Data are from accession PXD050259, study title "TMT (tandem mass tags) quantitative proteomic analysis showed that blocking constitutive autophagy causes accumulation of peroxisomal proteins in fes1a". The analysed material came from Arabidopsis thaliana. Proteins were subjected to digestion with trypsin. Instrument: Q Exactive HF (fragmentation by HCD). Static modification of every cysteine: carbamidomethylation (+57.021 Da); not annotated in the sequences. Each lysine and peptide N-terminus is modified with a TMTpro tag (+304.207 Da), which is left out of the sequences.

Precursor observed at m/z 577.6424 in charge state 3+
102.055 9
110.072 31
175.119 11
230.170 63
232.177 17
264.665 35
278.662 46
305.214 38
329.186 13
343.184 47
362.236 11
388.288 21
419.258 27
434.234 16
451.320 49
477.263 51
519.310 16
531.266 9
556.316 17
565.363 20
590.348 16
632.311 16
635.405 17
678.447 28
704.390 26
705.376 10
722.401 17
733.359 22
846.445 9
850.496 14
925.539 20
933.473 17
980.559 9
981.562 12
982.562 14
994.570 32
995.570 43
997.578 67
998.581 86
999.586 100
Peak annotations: 175.119 -> y(1); 531.266 -> y(6); 632.311 -> y(7); 733.359 -> y(8); 846.445 -> y(9); 933.473 -> y(10); 362.236 -> b(1); 419.258 -> b(2); 556.316 -> b(3); 278.662 -> b(3)++; 343.184 -> b(4)++; 434.234 -> b(6)-H2O++; 102.055 -> imm E; 110.072 -> imm H; 305.214 -> tag ion
Best candidate: GGHELSLTTGNAGGR (confident)
PTMs: only the fixed ones
Chemical formula: C65[13C]7H120N22[15N]2O25
Calculated mass: 1729.9032 Da
Error: +1.3 ppm
Intensity explained: 29%
Backbone bonds with an ion: 10 of 14
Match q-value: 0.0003